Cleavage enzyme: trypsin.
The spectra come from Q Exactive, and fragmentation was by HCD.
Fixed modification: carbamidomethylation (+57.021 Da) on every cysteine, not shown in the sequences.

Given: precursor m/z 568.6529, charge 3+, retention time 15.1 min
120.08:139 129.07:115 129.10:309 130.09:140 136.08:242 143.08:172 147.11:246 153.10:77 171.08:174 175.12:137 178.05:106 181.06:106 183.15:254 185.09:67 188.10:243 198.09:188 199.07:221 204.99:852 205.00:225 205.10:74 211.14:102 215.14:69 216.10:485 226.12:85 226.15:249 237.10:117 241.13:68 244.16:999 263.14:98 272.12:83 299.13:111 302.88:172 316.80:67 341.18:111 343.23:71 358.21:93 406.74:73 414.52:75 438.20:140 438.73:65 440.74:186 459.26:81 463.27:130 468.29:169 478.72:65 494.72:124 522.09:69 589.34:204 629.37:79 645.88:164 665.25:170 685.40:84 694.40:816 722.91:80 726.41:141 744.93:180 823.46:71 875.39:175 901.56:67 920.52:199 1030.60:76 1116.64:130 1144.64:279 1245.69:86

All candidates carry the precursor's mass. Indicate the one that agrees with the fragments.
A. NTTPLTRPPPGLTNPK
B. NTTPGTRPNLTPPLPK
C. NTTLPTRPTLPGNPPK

A, which is NTTPLTRPPPGLTNPK.

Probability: 99%
Ion assignments:
| m/z | ion |
|---|---|
| 129.10 | y(1)-H2O |
| 130.09 | y(1)-NH3 |
| 147.11 | y(1) |
| 183.15 | internal PL-CO |
| 188.10 | a(2) |
| 198.09 | b(2)-H2O |
| 199.07 | b(2)-NH3 |
| 211.14 | internal PL |
| 215.14 | internal LT |
| 216.10 | b(2) |
| 226.15 | y(2)-H2O |
| 244.16 | y(2) |
| 299.13 | b(3)-H2O |
| 341.18 | y(3)-NH3 |
| 358.21 | y(3) |
| 459.26 | y(4) |
| 463.27 | y(13)+++ |
| 468.29 | internal PLTR |
| 589.34 | y(11)++ |
| 629.37 | y(6) |
| 645.88 | y(12)++ |
| 685.40 | y(13)-H2O++ |
| 694.40 | y(13)++ |
| 726.41 | y(7) |
| 744.93 | y(14)++ |
| 823.46 | y(8) |
| 920.52 | y(9) |
| 1245.69 | b(12) |